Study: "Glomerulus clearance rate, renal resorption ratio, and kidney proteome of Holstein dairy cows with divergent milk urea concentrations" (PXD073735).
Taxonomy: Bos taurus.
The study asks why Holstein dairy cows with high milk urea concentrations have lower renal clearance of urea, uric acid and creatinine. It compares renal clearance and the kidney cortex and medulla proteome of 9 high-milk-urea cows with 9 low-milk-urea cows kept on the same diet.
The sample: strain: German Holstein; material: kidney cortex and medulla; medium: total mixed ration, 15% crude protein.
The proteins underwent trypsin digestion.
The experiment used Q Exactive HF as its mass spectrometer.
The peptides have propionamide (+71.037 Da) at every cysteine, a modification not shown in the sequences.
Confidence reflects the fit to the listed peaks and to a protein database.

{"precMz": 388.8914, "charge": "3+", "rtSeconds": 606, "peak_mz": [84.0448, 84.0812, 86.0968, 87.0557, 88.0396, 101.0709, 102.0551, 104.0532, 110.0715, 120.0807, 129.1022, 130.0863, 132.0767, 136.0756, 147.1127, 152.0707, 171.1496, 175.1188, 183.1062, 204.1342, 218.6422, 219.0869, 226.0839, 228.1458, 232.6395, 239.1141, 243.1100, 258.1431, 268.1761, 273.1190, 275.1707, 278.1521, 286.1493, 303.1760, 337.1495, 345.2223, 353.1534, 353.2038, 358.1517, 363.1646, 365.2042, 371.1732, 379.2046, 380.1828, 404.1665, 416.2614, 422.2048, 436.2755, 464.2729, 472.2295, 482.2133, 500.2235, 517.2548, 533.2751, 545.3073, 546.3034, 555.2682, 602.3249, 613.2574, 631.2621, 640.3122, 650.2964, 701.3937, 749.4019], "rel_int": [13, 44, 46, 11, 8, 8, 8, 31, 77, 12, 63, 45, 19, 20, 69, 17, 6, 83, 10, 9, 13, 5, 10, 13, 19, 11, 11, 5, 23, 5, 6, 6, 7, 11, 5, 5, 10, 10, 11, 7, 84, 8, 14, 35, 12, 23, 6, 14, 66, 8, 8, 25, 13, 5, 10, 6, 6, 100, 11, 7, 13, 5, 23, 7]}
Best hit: ARHVVGEIQR, confident
Modified residues: none; Chemical formula: C49H85N19O14; Theoretical neutral mass: 1163.6523 Da; Backbone bonds with an ion: 8 of 9; Protein match: Galactokinase (GALK1, A6H768); Order taken from the database: A1-R2
Peak identities:
mz,ion
175.1188,y1
303.1760,y2
416.2614,y3
545.3073,y4
602.3249,y5
701.3937,y6
228.1458,b2
365.2042,b3
183.1062,b3++
464.2729,b4
232.6395,b4++
749.4019,b7
286.1493,y2-NH3
436.2755,a4
84.0448,E-H2O immonium
86.0968,L/I immonium
101.0709,Q immonium
102.0551,E immonium
110.0715,H immonium